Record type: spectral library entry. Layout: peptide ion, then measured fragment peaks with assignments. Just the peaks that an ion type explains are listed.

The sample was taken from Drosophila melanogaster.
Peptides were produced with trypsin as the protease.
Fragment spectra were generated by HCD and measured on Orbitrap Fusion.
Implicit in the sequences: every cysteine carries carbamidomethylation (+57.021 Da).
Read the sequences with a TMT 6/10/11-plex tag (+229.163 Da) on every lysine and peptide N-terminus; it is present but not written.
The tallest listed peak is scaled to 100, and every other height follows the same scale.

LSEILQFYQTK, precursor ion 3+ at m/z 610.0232
915.51 <10%> <y5>
913.55 <32%> <b6>
785.49 <36%> <b5>
768.44 <25%> <y4>
757.50 <12%> <a5>
672.41 <87%> <b4>
644.42 <10%> <a4>
605.38 <28%> <y3>
588.35 <10%> <y3-NH3>
559.33 <94%> <b3>
531.33 <12%> <a3>
477.32 <44%> <y2>
430.29 <12%> <b2>
376.27 <53%> <y1>
343.25 <12%> <b1>
315.26 <10%> <a1>
242.15 <7%> <int(LQ)>
230.17 <40%> <tag ion>
136.08 <61%> <Imm-Y>
120.08 <100%> <Imm-F>
How sure: confident

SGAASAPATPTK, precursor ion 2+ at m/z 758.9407
943.51 <17%> <b9>
915.51 <18%> <a9>
914.56 <16%> <y7>
843.51 <71%> <y6>
842.46 <33%> <b8>
675.42 <23%> <y4>
674.37 <63%> <b6>
656.35 <13%> <b6-H2O>
646.37 <25%> <a6>
603.33 <60%> <b5>
585.32 <12%> <b5-H2O>
574.38 <100%> <y3>
516.30 <36%> <b4>
488.30 <14%> <a4>
445.26 <43%> <b3>
417.26 <22%> <a3>
376.28 <54%> <y1>
317.20 <15%> <b1>
230.17 <90%> <tag ion>
How sure: confident

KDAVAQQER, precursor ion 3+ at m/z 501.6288
916.45 <13%> <y8>
872.56 <8%> <b4>
801.42 <43%> <y7>
730.38 <10%> <y6>
631.31 <25%> <y5>
536.33 <27%> <b6²⁺>
472.30 <38%> <b5²⁺>
436.78 <30%> <b4²⁺>
387.25 <37%> <b3²⁺>
351.73 <100%> <b2²⁺>
230.17 <58%> <tag ion>
175.12 <49%> <y1>
158.09 <18%> <y1-NH3>
112.09 <8%> <Imm-R-NH3>
How sure: confident